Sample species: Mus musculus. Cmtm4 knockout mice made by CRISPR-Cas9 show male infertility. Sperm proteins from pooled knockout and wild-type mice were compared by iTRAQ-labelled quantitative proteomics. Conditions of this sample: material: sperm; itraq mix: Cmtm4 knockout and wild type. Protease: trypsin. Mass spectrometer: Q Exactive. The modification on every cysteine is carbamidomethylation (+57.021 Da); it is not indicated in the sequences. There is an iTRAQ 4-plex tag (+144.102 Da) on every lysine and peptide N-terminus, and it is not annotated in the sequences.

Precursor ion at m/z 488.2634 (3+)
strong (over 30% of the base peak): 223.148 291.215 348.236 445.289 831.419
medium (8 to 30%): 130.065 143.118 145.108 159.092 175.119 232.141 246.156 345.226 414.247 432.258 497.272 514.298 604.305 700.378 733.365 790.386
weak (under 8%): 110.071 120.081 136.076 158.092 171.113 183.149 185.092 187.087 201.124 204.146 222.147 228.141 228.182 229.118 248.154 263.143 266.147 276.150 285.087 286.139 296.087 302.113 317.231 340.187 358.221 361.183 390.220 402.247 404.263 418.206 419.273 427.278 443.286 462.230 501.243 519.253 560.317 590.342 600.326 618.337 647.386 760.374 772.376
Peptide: SISWDGLDPGK
Confidence in the match: 99%
Other possibilities: none in contention
Monoisotopic mass: 1461.7707 Da; Cleavages seen: 10 of 10; Measured neutral mass: 1461.768 Da; Specificity: one end was not made by the enzyme; Order taken from the database: none
What each peak is: 143.118 [GL-CO internal]; 145.108 [whole tag]; 159.092 [Imm-W]; 171.113 [GL internal]; 201.124 [IS internal]; 204.146 [a1]; 223.148 [y3 2+]; 229.118 [LD internal]; 232.141 [b1]; 286.139 [DGL internal]; 291.215 [y1]; 302.113 [WD internal]; 317.231 [a2]; 345.226 [b2]; 348.236 [y2]; 404.263 [a3]; 414.247 [b3-H2O]; 427.278 [y3-H2O]; 432.258 [b3]; 445.289 [y3]; 560.317 [y4]; 590.342 [a4]; 600.326 [b4-H2O]; 618.337 [b4]; 733.365 [b5]; 772.376 [b6-H2O]; 790.386 [b6]